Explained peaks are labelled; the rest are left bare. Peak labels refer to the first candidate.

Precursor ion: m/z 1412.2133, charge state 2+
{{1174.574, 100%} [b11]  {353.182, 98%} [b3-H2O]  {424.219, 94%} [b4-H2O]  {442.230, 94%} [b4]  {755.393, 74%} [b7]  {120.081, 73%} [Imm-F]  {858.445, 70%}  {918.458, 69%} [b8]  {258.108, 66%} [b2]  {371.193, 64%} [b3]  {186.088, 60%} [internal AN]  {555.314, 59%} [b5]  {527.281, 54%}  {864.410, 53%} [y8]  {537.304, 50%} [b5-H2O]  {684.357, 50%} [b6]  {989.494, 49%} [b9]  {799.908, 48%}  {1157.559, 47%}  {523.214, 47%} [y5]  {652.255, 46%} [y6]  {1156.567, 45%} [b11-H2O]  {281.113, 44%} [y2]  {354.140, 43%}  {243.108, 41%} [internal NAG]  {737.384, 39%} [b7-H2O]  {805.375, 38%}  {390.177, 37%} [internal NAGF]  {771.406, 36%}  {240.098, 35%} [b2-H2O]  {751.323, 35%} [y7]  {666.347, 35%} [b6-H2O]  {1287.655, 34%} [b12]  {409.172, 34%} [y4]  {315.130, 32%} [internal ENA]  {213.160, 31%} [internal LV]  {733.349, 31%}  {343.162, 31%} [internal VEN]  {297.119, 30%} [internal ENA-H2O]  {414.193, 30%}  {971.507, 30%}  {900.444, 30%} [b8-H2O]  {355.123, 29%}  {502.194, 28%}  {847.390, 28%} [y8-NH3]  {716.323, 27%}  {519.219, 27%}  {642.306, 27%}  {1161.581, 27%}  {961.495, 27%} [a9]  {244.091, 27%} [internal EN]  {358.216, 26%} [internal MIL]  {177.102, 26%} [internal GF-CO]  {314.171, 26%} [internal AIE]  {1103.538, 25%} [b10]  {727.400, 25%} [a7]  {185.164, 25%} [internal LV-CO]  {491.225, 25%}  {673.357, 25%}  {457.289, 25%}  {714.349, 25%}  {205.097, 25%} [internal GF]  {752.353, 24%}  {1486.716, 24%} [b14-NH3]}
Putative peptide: EQLAIEAYANALESLVMILVENAGFD
Match confidence: 99%
Chemical formula: C126H199N29O42S
Monoisotopic mass: 2822.4048 Da
Matched intensity: 73%
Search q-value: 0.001
Observed mass: 2822.412 Da
Peptide ends: one end was not made by the enzyme
Order not fixed by the main ion series: E1-Q2, E13-I18, A23-G24, F25-D26

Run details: Experimental condition: organism: Metallosphaera javensis; material: whole cells; treatment: none (host monoculture). The peptides come from proteins digested with trypsin. Instrument: Orbitrap Exploris 480, HCD.